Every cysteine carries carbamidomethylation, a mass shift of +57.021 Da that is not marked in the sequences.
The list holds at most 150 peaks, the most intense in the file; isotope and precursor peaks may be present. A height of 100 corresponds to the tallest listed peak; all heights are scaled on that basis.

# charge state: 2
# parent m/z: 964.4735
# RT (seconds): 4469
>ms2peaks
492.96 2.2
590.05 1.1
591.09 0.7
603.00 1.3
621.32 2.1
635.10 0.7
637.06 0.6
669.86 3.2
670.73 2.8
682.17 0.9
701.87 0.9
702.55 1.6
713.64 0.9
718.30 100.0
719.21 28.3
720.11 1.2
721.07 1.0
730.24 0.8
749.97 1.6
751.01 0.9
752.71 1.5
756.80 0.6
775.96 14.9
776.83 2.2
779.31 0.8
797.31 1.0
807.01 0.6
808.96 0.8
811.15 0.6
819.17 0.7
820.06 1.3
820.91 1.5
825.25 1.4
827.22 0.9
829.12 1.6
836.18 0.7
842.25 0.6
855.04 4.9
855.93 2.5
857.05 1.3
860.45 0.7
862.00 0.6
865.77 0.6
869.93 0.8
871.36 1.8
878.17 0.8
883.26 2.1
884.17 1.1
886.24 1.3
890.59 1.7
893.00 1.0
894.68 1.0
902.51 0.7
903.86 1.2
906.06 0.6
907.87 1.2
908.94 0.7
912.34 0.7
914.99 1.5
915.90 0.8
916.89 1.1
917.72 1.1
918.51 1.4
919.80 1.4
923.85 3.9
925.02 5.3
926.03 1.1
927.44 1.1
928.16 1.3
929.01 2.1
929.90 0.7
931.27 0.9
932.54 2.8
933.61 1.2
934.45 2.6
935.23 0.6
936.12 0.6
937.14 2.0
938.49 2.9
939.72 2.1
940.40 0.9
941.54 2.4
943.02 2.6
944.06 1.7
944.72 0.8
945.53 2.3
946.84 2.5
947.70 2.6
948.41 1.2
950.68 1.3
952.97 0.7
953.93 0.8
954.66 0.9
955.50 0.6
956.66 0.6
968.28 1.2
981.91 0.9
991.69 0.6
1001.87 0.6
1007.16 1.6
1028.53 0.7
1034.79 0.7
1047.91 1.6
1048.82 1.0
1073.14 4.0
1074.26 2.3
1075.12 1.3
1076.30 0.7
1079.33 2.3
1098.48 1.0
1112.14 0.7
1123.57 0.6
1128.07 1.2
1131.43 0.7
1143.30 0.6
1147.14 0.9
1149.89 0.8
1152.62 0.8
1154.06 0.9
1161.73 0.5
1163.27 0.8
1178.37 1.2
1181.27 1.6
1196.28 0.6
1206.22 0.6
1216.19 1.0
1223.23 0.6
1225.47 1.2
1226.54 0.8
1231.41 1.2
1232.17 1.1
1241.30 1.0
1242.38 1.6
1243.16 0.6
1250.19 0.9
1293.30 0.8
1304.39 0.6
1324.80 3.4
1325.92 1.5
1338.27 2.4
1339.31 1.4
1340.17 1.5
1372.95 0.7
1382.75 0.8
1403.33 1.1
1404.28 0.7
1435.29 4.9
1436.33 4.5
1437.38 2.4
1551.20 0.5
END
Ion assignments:
y9: 1073.14
y12 +PPA: 1338.27
y13 +P: 1435.29
y13++: 718.30
y14++ +D: 775.96
b4: 492.96
b8: 855.04
b8 isotope: 855.93
y9 isotope: 1074.26
y12 isotope: 1339.31
y13 isotope: 1436.33
Assignment: DYVDPPPAPLIDMDELK [probable]
PTMs: none
Molecular formula: C87H134N18O29S
Mass error: +2.1 ppm
Matched intensity: 42%
Order taken from the database: D1-V3, P6-A8, P9-K17

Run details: Protease used: trypsin. The spectra were recorded with CID fragmentation. Fragments were measured at unit resolution, so match them within 0.5 m/z.